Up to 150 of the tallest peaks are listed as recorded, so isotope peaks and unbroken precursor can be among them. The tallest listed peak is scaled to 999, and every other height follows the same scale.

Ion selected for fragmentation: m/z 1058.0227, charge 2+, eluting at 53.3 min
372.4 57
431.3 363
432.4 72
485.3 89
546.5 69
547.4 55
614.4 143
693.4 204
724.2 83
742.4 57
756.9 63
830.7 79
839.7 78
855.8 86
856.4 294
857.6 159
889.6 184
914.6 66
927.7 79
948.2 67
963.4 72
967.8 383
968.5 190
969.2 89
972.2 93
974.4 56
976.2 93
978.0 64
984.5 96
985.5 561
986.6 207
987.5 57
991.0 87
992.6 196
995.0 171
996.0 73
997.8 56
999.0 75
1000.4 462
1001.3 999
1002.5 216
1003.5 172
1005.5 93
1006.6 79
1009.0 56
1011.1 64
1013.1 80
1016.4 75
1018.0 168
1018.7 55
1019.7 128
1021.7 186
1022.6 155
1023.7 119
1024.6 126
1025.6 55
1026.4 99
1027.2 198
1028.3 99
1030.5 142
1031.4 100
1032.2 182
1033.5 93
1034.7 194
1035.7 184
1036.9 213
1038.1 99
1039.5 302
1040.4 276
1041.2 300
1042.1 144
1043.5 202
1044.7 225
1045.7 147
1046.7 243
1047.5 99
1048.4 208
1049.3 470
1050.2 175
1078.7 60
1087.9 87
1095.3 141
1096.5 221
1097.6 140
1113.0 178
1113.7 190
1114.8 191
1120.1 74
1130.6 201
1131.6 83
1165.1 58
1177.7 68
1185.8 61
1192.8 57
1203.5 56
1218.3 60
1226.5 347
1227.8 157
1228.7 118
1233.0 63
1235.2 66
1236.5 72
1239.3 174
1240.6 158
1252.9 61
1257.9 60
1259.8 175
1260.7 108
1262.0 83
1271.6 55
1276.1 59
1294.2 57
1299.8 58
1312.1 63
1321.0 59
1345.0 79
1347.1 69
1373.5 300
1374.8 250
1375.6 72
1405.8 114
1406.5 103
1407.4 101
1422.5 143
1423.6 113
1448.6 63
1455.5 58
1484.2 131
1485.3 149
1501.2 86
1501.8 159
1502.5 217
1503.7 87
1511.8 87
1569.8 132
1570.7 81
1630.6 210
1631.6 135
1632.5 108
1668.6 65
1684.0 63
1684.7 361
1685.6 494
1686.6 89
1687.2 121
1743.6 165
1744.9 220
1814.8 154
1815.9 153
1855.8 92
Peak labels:
431.3: y4
432.4: y4 isotope
485.3: b5
614.4: b6
693.4: y6
724.2: b7-H2O
742.4: b7
856.4: y7
857.6: y7 isotope
972.2: y16^2+
974.4: a9
984.5: b9-H2O
985.5: y8
986.6: y8 isotope
1000.4: y17^2+
1049.3: precursor-H2O^2+
1130.6: b10
1131.6: b10 isotope
1226.5: y10
1373.5: y11
1422.5: b12
1423.6: b12 isotope
1501.8: y12
1569.8: b13
1570.7: b13 isotope
1630.6: y13
1631.6: y13 isotope
1684.7: b14
1814.8: y15
1815.9: y15 isotope
1855.8: b16
Possible sequences: {"DGKALEQFLQEYFDGNLK": 0.99}
Bonds covered: 13 of 17
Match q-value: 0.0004
Organism: Mus musculus

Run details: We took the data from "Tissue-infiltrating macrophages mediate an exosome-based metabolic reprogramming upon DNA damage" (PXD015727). Sampled organism(s): Mus musculus. Sample conditions: run type: fraction series; material: bone marrow-derived macrophage conditioned medium; medium: serum-free medium; time: 24 hours culture; extract: SDS-PAGE gel slices, in-gel trypsin digest. Enzymatic digestion was performed using trypsin. The mass spectrometer was LTQ Orbitrap. Low-resolution MS/MS; allow 0.5 m/z on fragment masses.